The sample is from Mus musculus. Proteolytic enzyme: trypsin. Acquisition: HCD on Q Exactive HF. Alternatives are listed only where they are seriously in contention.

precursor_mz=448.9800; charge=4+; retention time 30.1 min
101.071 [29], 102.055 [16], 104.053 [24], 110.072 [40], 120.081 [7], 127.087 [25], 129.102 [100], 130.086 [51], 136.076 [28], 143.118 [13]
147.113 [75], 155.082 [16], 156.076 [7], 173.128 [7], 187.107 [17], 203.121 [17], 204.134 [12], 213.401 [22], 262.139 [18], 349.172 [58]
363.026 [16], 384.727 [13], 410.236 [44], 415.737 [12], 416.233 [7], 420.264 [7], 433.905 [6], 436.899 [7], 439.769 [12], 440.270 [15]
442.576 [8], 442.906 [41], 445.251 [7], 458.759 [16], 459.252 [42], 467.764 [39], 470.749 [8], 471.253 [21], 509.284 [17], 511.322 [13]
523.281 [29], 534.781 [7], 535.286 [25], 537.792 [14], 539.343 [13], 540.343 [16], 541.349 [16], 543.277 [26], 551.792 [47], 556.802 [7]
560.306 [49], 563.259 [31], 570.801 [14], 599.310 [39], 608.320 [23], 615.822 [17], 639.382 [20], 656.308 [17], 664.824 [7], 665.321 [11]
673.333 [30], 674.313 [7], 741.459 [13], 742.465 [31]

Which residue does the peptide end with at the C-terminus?
Lysine [K].

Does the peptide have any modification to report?
The answer is no.

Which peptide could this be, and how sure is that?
{"ERQRLFSQGQDVSDK": "confident, 99%"}

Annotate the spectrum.
y1 at 147.113; y2 at 262.139; y3 at 349.172; b6++ at 415.737; b7++ at 459.252; b8++ at 523.281; b9++ at 551.792; b10++ at 615.822; b11++ at 673.333; y1-H2O at 129.102; y1-NH3 at 130.086; b9-NH3++ at 543.277; b11-NH3++ at 664.824; a1 at 102.055; imm(Q) at 101.071; imm(F) at 120.081; b11-NH3++ isotope at 665.321

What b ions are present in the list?
b6, b7, b8, b9, b10 and b11.